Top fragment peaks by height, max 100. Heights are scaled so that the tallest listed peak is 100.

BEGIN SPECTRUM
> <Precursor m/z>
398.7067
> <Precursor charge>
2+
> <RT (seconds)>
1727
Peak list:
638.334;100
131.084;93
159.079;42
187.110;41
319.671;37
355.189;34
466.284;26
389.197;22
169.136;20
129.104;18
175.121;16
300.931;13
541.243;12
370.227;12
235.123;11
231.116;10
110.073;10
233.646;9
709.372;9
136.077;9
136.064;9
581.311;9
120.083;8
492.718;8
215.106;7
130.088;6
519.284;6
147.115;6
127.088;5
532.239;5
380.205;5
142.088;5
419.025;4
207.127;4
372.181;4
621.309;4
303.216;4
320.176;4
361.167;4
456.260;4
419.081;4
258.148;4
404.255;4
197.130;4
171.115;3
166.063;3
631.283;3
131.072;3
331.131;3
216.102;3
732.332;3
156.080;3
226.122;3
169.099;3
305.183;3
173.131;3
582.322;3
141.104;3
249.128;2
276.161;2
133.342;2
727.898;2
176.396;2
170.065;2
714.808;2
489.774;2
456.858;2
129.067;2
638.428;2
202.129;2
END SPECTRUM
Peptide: SAGDYKR
Probability: 0.99
Precursor error: +14.2 ppm; Backbone bonds with an ion: 6 of 6; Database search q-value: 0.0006; Protein: Large ribosomal subunit protein bL35 (rpmI, A0A2R7ZZ79); Species: Carnobacterium divergens; Neutral mass: 795.399 Da; Specificity: one end was not made by the enzyme
Fragment annotation:
internal-AG: 129.067
a2: 131.084
imm(Y): 136.077
b2: 159.079
y1: 175.121
b3: 216.102
y2: 303.216
y5^2: 319.671
b4: 331.131
y6^2: 355.189
y3: 466.284
y4: 581.311
y5-17: 621.309
y5: 638.334
y6: 709.372

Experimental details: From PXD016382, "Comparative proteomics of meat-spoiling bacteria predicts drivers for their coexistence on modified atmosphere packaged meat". The sample: material: bacterial cells; medium: meat simulation medium; time: exponential growth phase. The digest was prepared with trypsin. Data were collected with HCD fragmentation on Q Exactive HF-X.